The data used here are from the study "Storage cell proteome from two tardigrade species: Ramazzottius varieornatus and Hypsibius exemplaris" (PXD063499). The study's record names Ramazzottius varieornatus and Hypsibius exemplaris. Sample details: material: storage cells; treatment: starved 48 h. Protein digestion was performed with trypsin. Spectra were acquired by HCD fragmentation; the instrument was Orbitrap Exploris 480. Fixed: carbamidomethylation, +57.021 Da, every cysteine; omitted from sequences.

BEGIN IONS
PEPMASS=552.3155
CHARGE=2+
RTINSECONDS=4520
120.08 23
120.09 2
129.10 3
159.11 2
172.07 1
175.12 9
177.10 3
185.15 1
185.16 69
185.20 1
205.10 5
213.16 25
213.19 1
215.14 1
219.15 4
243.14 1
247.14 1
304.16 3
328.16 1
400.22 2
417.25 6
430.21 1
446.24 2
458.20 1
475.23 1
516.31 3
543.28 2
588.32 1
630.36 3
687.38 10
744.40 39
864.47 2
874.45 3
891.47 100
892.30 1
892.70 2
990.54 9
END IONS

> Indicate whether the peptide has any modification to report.
None.

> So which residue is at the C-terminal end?
Arginine (R).

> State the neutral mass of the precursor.
Using (m/z − 1.00728) × 2, the mass is 1102.616 Da.

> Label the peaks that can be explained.
mz,ion
175.12,y1
304.16,y2
516.31,y4
630.36,y5
744.40,y7
891.47,y8
446.24,y8(2+)
990.54,y9
213.16,b2
417.25,b4
687.38,b7
400.22,y3-NH3
874.45,y8-NH3
185.16,a2
172.07,int GN
177.10,int FG-CO
205.10,int FG
219.15,int VF-CO
247.14,int VF
328.16,int GGNV
120.08,immonium F

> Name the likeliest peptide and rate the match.
- IVFGGNVLER (prob. 0.99)

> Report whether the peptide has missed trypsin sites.
No missed cleavages.